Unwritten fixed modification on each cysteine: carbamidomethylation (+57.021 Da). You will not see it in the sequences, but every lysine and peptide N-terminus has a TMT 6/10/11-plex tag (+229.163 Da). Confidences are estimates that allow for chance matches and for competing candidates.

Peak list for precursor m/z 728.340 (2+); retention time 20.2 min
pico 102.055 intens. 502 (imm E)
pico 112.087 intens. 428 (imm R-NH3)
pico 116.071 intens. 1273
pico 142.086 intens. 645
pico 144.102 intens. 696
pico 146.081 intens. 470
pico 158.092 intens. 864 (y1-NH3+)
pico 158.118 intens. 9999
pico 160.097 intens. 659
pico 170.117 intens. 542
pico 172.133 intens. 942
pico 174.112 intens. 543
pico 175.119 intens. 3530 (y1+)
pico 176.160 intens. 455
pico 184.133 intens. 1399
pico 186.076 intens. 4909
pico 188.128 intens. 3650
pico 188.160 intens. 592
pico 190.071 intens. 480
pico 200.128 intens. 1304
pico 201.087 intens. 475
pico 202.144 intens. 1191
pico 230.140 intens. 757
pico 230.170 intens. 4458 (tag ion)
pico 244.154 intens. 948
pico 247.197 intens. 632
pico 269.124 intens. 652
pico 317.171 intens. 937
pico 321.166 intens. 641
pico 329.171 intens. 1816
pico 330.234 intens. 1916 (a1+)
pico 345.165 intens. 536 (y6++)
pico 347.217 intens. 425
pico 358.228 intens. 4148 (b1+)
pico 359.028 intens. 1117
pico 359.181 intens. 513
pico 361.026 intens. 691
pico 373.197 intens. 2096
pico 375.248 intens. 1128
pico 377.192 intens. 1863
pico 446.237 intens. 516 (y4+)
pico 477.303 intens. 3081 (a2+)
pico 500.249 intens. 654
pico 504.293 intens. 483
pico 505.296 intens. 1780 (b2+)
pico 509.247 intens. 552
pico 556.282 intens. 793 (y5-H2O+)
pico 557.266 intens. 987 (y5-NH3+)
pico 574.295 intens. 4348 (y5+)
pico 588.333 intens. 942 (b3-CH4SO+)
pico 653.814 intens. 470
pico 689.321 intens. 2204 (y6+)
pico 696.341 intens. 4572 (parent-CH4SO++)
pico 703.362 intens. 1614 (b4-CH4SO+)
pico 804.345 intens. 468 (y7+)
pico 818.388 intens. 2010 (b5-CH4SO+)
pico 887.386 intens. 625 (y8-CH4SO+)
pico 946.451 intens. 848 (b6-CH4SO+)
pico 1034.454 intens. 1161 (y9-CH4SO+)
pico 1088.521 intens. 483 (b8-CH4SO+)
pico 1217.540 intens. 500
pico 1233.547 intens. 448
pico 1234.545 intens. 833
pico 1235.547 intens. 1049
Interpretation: QFM[Oxidation]DDQAAER
Certainty: very high
PTMs: oxidation on M3; Molecular formula: C57[13C]4H95N16[15N]O22S; Bond coverage: 7 of 9; From protein: Pericentrin (Pcnt, P48725); Residues: 1256-1265; Taxon: Mus musculus; Neutral mass: 1454.665 Da; Order taken from the database: A7-E9

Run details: Species of origin: Mus musculus. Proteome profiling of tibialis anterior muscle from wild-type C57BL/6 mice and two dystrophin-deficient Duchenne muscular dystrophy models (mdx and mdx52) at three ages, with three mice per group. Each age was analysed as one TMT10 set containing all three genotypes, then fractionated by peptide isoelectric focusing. Conditions of this sample: strain: C57BL/6 background; material: tibialis anterior muscle; health: mixed: healthy and Duchenne muscular dystrophy models; time: 80 weeks of age; multiplexed genotypes: wild type, mdx, mdx52 (3 mice each); fraction: IEF fraction 16. The peptides result from digestion with trypsin. Mass spectrometer: Q Exactive. Fragmentation method: HCD.